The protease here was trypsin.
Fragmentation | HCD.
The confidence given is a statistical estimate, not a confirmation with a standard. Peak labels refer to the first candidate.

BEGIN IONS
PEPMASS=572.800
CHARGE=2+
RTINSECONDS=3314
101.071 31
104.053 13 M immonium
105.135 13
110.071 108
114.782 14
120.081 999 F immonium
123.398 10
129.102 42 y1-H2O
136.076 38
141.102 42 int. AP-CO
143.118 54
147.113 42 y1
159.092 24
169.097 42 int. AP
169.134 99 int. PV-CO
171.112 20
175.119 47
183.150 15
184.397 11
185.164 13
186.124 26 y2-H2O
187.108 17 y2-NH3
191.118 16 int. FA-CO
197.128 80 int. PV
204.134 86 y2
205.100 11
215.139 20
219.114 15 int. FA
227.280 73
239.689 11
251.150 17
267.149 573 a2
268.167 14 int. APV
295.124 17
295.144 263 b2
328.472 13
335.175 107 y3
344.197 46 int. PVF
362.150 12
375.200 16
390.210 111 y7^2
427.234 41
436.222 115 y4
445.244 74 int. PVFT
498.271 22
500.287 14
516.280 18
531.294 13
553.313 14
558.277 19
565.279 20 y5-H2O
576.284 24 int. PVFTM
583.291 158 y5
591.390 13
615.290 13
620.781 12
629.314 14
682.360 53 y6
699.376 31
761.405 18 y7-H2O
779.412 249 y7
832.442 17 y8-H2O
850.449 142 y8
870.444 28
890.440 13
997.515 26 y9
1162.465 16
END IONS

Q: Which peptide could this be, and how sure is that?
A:
1. FFAPVFTMGK | secure

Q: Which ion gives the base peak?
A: m/z 120.081 is assigned as F immonium, that is, the immonium ion of phenylalanine.

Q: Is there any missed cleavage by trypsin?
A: Missed sites: 0.

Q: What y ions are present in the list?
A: y1, y2, y3, y4, y5, y6, y7, y8 and y9.

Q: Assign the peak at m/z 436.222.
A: Identity of m/z 436.222: y4 - the last 4 residues (TMGK), charge 1+.